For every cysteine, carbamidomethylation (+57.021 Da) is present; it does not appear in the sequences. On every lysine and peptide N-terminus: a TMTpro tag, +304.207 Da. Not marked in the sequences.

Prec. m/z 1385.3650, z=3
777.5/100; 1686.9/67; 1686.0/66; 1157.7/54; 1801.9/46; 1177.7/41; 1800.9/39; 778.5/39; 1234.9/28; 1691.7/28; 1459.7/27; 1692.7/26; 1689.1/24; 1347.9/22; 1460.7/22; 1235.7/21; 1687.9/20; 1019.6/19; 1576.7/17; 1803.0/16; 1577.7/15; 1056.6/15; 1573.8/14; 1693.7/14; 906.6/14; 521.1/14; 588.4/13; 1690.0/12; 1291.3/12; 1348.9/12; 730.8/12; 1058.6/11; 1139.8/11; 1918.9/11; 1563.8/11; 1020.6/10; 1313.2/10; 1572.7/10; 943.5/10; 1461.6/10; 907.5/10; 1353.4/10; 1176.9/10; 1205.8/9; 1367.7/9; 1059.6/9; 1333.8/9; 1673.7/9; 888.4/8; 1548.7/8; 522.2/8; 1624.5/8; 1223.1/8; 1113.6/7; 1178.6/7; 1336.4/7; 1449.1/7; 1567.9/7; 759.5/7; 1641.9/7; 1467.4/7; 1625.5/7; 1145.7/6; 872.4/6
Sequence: EPQAAAWSSQVLLDPDGDELSESSMSVLEPGTAK as its M+1 isotope
Estimated probability: 0.85
Runners-up: none
Mods: only the fixed ones
Formula: C167[13C]14H288N40[15N]4O64S
Monoisotopic mass: 4152.0706 Da
Share of listed intensity explained: 61%
Cleavages seen: 12 of 33
Protein's organism: Homo sapiens
Precursor neutral mass: 4153.073 Da (M+1 peak)
Order not fixed by the main ion series: E1-A6, S9-V11, P15-E19, L20-M25, S26-V27, P30-K34
Peak identities: y5-H2O 759.5 | y5 777.5 | y5 13C 778.5 | b6 872.4 | y6-H2O 888.4 | y6 906.6 | y6 13C 907.5 | y7 1019.6 | y7 13C 1020.6 | b7 1058.6 | b7 13C 1059.6 | b8 1145.7 | b19(2+) 1157.7 | y9 1205.8 | y21(2+) 1234.9 | y22(2+) 1291.3 | b22-H2O(2+) 1313.2 | y23(2+) 1347.9 | b11 1459.7 | b11 13C 1460.7 | y27(2+) 1548.7 | b27(2+) 1567.9 | b12 1572.7 | b28(2+) 1624.5 | b13 1686.0 | b13 13C 1686.9 | b29(2+) 1689.1 | b14 1800.9 | b14 13C 1801.9

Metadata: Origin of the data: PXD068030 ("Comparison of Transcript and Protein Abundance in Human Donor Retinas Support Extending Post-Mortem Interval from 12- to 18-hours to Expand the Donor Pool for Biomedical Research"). Sampled organism(s): Homo sapiens. Experimental condition: material: retina (macular punch inferior to fovea); mixed in multiplex: post-mortem interval 12 h and 18 h, 7 donors; fraction: high pH fraction 22% acetonitrile. The enzyme used for digestion was trypsin. Acquisition: CID on Orbitrap Eclipse. Fragment tolerance: 0.5 m/z.